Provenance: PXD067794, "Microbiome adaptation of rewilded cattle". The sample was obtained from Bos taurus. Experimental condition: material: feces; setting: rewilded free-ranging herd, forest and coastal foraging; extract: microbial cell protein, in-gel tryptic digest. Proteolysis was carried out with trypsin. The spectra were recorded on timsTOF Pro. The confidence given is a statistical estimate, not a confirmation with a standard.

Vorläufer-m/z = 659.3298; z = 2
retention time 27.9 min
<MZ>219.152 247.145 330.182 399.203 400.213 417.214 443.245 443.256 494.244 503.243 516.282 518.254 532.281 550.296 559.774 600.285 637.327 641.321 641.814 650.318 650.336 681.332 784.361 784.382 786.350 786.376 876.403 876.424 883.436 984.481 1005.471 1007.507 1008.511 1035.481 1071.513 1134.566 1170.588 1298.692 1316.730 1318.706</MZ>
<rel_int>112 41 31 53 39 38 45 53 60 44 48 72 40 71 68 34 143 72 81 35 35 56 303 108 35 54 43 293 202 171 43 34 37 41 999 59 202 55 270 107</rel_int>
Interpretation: FVSTVM[Oxidation]SQFQK
Confidence in the match: firm, 99%
PTMs: oxidation on M6; Chemical formula: C59H92N14O18S; Calculated monoisotopic mass: 1316.6435 Da; Share of listed intensity explained: 56%; Cleavages seen: 7 of 10; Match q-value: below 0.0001; Protein match: Integrin subunit alpha M (ITGAM, A0AAA9TSI5); Residues: 172-182; Protein's organism: Bos taurus; Precursor neutral mass: 1316.645 Da; Residues whose order the peaks leave open: Q8-K11
Marked peaks: 1071.513 y9, 784.361 y6, 883.436 y7, 1170.588 y10, 984.481 y8, 637.327 y5, 219.152 a2, 550.296 y4, 681.332 b6, 516.282 b5-H2O, 247.145 b2, 417.214 b4-H2O, 650.318 parent-H2O++